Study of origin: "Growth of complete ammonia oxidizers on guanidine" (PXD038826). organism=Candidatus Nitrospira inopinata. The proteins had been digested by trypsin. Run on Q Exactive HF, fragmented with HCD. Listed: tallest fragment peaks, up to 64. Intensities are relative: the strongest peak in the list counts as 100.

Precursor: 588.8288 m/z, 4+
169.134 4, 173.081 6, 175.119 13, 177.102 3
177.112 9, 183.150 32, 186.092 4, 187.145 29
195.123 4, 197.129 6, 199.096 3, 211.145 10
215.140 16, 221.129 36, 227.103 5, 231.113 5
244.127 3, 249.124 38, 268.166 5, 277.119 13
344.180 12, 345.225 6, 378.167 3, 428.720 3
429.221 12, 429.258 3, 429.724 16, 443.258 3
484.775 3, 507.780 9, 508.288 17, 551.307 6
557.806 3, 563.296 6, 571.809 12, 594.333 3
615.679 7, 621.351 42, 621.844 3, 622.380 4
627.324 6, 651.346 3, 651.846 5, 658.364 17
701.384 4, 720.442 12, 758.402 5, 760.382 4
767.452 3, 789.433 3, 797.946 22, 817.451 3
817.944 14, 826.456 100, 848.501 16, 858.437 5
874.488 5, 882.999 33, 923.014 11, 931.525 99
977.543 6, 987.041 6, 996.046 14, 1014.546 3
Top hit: ITFEPIGPIRNHEQVLYGLR [almost certain]
Molecular formula: C108H170N30O29; Explained intensity: 78%; Cleavages seen: 13 of 19; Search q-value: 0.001; From protein: THAP4-like heme-binding domain-containing protein (NITINOP_2014, A0A0S4KV24); Position in protein: 44-63; Measured neutral mass: 2351.286 Da
Annotation:
- y1, 175.12
- int. PI-CO, 183.15
- a2, 187.15
- b2-H2O, 197.13
- int. PI, 211.15
- b2, 215.14
- int. TF-CO, 221.13
- int. EP, 227.10
- int. TF-H2O, 231.11
- int. TF, 249.12
- int. PIG, 268.17
- int. FE, 277.12
- y3, 345.23
- int. TFE, 378.17
- y4, 508.29
- y14³⁺, 551.31
- y9²⁺, 557.81
- b16³⁺, 615.68
- y16³⁺, 621.35
- b6, 701.38
- y6, 720.44
- y13-NH3²⁺, 789.43
- y13²⁺, 797.95
- y14-H2O²⁺, 817.45
- y14-NH3²⁺, 817.94
- y14²⁺, 826.46
- y7, 848.50
- y15-NH3²⁺, 874.49
- y15²⁺, 883.00
- b16²⁺, 923.01
- y16²⁺, 931.53
- y8, 977.54
- y17-H2O²⁺, 987.04
- y17²⁺, 996.05